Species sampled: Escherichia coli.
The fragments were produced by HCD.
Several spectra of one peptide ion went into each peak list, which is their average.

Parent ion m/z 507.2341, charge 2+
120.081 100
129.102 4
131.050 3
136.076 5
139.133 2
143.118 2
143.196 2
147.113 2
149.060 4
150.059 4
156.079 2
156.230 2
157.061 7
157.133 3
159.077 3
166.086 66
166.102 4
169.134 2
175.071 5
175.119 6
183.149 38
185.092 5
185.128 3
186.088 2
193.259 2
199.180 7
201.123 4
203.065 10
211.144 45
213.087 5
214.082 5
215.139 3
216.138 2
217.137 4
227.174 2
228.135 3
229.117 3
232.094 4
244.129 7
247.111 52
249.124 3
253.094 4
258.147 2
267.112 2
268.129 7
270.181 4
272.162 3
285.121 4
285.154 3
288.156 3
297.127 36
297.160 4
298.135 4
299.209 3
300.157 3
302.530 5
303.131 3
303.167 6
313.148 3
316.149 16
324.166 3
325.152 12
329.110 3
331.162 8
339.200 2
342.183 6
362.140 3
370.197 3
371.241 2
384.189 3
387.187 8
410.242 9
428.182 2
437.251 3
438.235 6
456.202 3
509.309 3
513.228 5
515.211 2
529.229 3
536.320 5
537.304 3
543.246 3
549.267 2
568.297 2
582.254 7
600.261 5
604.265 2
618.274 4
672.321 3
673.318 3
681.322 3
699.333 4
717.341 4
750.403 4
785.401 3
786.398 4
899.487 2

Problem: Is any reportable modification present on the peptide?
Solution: No modification to report.

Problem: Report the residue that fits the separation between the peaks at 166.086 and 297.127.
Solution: That is a gap of 131.041, so it matches methionine (M) (residue mass 131.040).

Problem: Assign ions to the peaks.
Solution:
166.086  y1 +F
297.127  y2 +M
203.065  b2 +SD
316.149  b3 +L
387.187  b4 +A
618.274  b7 +SSG
717.341  b8 +V
543.246  b6-H2O
600.261  b7-H2O
699.333  b8-H2O
175.071  a2
288.156  a3
214.082  internal SSG-H2O
232.094  internal SSG
244.129  internal SGV
272.162  internal LAS
300.157  internal DLA
303.131  internal ASSG
331.162  internal SSGV
120.081  imm. F
298.135  y2 13C

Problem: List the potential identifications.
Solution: SDLASSGVMF, 0.99

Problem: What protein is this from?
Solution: Phosphoenolpyruvate synthase (ppsA, P23538), residues 198 to 207.

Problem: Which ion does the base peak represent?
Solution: The identity of the m/z 120.081 peak is imm. F: the immonium ion of phenylalanine.

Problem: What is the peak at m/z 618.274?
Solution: The peak at m/z 618.274 is the ion b7, which here means the first 7 residues (SDLASSG), charge 1+.